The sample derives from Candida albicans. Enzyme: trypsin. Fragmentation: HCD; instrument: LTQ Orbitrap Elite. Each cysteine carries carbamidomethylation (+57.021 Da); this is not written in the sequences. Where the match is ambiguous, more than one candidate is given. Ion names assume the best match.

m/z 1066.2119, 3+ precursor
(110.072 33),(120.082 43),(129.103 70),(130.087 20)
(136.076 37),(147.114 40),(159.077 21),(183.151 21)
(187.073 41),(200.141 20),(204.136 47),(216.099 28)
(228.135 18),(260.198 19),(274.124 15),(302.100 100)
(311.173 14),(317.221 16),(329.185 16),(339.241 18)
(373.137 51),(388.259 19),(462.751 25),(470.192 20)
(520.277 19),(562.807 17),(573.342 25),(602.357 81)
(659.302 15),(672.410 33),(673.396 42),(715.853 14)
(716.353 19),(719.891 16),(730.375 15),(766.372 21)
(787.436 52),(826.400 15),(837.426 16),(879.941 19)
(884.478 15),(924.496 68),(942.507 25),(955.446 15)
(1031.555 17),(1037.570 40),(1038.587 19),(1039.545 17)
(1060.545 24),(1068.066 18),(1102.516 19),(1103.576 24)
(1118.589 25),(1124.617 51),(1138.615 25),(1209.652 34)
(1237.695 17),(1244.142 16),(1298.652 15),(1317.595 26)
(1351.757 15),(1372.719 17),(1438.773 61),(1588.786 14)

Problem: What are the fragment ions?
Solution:
y1	147.11
y2	260.20
y6	602.36
y7	673.40
y8	787.44
y9	924.50
y9++	462.75
y10	1037.57
y11	1124.62
y11++	562.81
y12	1237.70
y13	1351.76
y14	1438.77
y14++	719.89
b2	187.07
b3	302.10
b4	373.14
b5	470.19
b8	826.40
b9	955.45
b10	1102.52
b12	1317.60
b12++	659.30
b13++	715.85
b14++	766.37
b16++	879.94
y1-H2O	129.10
y1-NH3	130.09
y20-NH3++	1039.55
a2	159.08
precursor-NH3+++	1060.55
int(NL-CO)	200.14
int(TN)	216.10
int(NL)	228.14
int(TNL-H2O)	311.17
int(TNL)	329.19
int(PIK)	339.24
imm H	110.07
imm F	120.08
b13++ 13C	716.35

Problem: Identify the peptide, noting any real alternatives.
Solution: DADAPIKDEFTNLTNISNLSIHNAPSGTLK - 99%

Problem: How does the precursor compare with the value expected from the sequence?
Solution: The theoretical m/z is 1066.2089, which gives an error of +2.8 ppm.

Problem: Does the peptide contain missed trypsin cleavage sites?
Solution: 1, C-terminal to K7.

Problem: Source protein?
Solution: Oxysterol-binding protein (OSH4, A0A1D8PHG1), residues 374 to 403.